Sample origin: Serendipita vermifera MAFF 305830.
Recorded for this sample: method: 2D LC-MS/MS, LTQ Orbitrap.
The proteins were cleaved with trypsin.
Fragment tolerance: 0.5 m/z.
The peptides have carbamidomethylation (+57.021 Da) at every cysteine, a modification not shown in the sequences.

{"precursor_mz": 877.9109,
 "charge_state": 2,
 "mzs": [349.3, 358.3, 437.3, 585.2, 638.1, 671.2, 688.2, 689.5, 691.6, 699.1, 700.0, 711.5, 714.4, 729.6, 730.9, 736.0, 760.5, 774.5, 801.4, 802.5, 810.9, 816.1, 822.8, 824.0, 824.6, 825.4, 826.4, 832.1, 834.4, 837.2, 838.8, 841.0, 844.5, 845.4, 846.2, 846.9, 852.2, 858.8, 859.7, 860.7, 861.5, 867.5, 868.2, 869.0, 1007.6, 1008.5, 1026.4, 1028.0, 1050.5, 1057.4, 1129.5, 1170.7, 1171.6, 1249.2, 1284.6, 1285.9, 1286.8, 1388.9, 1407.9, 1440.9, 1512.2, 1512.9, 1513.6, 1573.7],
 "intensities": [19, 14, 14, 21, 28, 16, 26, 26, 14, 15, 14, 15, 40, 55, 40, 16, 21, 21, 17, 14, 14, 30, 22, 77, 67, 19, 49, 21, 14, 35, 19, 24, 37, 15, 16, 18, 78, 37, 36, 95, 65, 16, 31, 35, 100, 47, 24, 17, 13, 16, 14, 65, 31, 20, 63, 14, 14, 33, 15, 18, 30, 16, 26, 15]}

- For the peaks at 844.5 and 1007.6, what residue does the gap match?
  Peak-to-peak difference 163.1; matches tyrosine (Y), residue mass 163.1.

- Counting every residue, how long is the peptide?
  It has 15 residues.

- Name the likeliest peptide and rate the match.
  1. NQDLNYYDSGHVTTK (99%)

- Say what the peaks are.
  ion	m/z
y3	349.3
y7	729.6
y8	844.5
y9	1007.6
y10	1170.7
y11	1284.6
y13	1512.9
b3	358.3
b8	1026.4
y7-18	711.5
b5 or y5	585.2
prec-18^2	869.0
y8 13C	845.4
y9 13C	1008.5
y10 13C	1171.6

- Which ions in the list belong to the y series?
  y3, y7, y8, y9, y10, y11 and y13.

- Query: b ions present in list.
  b3 and b8.